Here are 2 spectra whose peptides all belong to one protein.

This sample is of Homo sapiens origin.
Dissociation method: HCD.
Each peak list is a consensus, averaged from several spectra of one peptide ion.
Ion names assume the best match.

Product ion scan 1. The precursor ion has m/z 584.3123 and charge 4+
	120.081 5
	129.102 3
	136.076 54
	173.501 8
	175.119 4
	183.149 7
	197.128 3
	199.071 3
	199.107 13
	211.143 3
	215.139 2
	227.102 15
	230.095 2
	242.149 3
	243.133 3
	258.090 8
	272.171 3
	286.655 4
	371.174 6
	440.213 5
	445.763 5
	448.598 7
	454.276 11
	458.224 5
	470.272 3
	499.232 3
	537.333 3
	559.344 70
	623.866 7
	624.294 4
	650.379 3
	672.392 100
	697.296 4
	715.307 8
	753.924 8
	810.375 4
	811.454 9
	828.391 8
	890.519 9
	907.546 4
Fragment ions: 175.12 [y1], 272.17 [y2], 470.27 [y4], 907.55 [y8], 454.28 [y8^2+], 559.34 [y10^2+], 623.87 [y11^2+], 672.39 [y12^2+], 448.60 [y12^3+], 753.92 [y13^2+], 242.15 [b2], 458.22 [b4], 715.31 [b6], 828.39 [b7], 890.52 [y8-NH3], 445.76 [y8-NH3^2+], 440.21 [b4-H2O], 697.30 [b6-H2O], 810.38 [b7-H2O], 183.15 [int PL-CO], 199.11 [int PT], 211.14 [int PL], 227.10 [int EP], 230.10 [int PC[+57.0215]-CO], 258.09 [int PC[+57.0215]], 371.17 [int PC[+57.0215]L], 136.08 [immonium Y]
First choice: QLSEPC[+57.0215]LYPEPLPALRPTPR (firm)

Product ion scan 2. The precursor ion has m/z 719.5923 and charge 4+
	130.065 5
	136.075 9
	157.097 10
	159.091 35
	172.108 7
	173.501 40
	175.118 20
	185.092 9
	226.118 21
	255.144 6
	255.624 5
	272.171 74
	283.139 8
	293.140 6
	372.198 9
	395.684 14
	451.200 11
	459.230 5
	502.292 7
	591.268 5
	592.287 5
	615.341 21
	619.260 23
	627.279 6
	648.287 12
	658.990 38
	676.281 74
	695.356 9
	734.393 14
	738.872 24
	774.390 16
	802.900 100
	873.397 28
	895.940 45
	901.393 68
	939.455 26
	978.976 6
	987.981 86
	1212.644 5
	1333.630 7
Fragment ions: 175.12 [y1], 272.17 [y2], 734.39 [y6], 502.29 [y8^2+], 615.34 [y10^2+], 695.36 [y11^2+], 738.87 [y12^2+], 774.39 [y13^2+], 802.90 [y14^2+], 895.94 [y15^2+], 939.46 [y16^2+], 987.98 [y17^2+], 658.99 [y17^3+], 372.20 [b3], 459.23 [b4], 619.26 [b5], 676.28 [b6], 901.39 [b8], 451.20 [b8^2+], 255.14 [y2-NH3], 1212.64 [y10-NH3], 978.98 [y17-H2O^2+], 627.28 [b11-H2O^2+], 591.27 [a5], 648.29 [a6], 873.40 [a8], 157.10 [int PS-CO], 185.09 [int PS], 226.12 [int PQ], 283.14 [int GPQ], 159.09 [immonium W]
First choice: RSQSC[+57.0215]GPQPSWGASC[+57.0215]PELRPHVEPR (firm)

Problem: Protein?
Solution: Keratinocyte proline-rich protein (KPRP, Q5T749).

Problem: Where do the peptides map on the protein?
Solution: RSQSCGPQPSWGASCPELRPHVEPR (353-377), QLSEPCLYPEPLPALRPTPR (426-445).

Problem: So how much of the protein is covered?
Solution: 45 of 579 residues covered (8%).